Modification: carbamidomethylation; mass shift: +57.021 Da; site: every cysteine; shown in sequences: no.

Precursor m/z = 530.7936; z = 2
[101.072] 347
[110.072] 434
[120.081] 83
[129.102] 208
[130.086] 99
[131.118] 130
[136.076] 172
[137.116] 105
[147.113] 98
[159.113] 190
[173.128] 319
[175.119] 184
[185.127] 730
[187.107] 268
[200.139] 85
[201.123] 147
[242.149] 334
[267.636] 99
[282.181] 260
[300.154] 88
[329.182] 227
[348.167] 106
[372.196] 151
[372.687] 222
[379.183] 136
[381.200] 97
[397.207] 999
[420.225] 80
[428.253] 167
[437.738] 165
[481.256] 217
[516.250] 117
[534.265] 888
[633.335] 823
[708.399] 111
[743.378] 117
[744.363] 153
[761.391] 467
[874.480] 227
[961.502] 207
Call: VSLQVHPDR[Label:13C(6)15N(4)]
Conf.: firm, 99%
Theoretical neutral mass: 1059.5701 Da
Precursor mass error: +2.4 ppm
Share of listed intensity explained: 84%
Bond coverage: 8 of 8
From protein: DnaJ homolog subfamily C member 9 (DNAJC9, Q8WXX5)
Protein positions: 38-46
Precursor neutral mass: 1059.573 Da
Order not shown by the fragments: none
Peak labels: 185.127 [y_1 +R[Label:13C(6)15N(4)]]; 300.154 [y_2 +D]; 397.207 [y_3 +P]; 534.265 [y_4 +H]; 267.636 [y_4++]; 633.335 [y_5 +V]; 761.391 [y_6 +Q]; 381.200 [y_6++]; 874.480 [y_7 +L]; 437.738 [y_7++]; 961.502 [y_8 +S]; 481.256 [y_8++]; 187.107 [b_2 +VS]; 428.253 [b_4 +LQ]; 516.250 [y_4-H2O]; 743.378 [y_6-H2O]; 744.363 [y_6-NH3]; 372.196 [y_6-H2O++]; 372.687 [y_6-NH3++]; 282.181 [b_3-H2O]; 159.113 [a_2]; 173.128 [SL-CO internal]; 201.123 [SL internal]; 242.149 [LQ internal]; 329.182 [SLQ internal]; 101.072 [imm. Q]; 110.072 [imm. H]

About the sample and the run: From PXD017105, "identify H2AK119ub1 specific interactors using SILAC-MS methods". The sample comes from Homo sapiens. The sample: strain: HEK293T; material: nuclear extract pull-down; extract: mononucleosome pull-down, in-gel digest; bait: H2AK119ub1 mononucleosome and unmodified H2A mononucleosome mixed. The peptides come from proteins digested with trypsin. Spectra were recorded on Q Exactive using HCD fragmentation.